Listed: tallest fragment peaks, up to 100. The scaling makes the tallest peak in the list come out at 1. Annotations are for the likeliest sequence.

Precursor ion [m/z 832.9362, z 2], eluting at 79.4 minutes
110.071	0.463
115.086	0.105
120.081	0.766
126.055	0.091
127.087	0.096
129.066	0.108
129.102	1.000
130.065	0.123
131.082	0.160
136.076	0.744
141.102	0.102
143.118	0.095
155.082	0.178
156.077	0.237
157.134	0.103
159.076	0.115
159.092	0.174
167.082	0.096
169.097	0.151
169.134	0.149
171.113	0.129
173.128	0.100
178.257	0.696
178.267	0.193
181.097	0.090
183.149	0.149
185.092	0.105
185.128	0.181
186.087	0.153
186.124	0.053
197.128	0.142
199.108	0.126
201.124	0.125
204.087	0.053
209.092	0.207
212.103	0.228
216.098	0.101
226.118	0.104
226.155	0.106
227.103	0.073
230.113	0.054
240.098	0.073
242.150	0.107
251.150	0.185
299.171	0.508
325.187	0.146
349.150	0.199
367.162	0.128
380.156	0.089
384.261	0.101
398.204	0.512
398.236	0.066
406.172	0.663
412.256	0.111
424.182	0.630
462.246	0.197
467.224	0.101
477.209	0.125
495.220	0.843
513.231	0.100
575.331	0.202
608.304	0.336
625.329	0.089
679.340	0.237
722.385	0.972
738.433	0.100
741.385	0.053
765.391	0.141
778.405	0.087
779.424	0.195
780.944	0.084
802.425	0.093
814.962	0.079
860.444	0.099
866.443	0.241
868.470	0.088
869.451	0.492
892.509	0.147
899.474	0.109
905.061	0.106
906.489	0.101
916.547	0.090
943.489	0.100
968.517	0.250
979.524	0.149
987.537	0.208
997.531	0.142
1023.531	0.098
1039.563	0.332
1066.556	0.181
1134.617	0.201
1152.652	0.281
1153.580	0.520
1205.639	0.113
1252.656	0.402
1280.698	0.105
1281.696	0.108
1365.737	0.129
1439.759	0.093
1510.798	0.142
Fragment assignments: y3 +HLE 398.204, y5 +NI 625.329, y6 +P 722.385, y7 +F 869.451, y8 +V 968.517, y9 +A 1039.563, y10 +L 1152.652, y12 +GA 1280.698, b2 +EP 227.103, b6 513.231, b10 943.489, y10-H2O 1134.617, b2-H2O 209.092, b4-H2O 367.162, b5-H2O 424.182, b6-H2O 495.220, b7-H2O 608.304, b8-H2O 679.340, b9-H2O 778.405, a2 199.108, internal TGA-H2O 212.103, internal GTG 216.098, internal TGA 230.113, internal GAL 242.150, internal PNI 325.187, internal PNIH 462.246, internal PNIHL 575.331, imm. H 110.071, imm. F 120.081, y12 isotope 1281.696
Leading candidate: EPGTGALAVFPNIHLE (prob. 99%)
Theoretical neutral mass: 1663.8570 Da | Bond coverage: 9 of 15 | Neutral mass: 1663.858 Da

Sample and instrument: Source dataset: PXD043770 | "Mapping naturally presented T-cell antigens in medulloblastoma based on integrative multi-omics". Species sampled: Homo sapiens. Sample conditions: material: brain tumor tissue; clinical group: medulloblastoma; extract: HLA class II immunoprecipitation (Tü39 and L243). The samples were not digested with a protease. Spectra were recorded on Orbitrap Fusion Lumos using HCD fragmentation.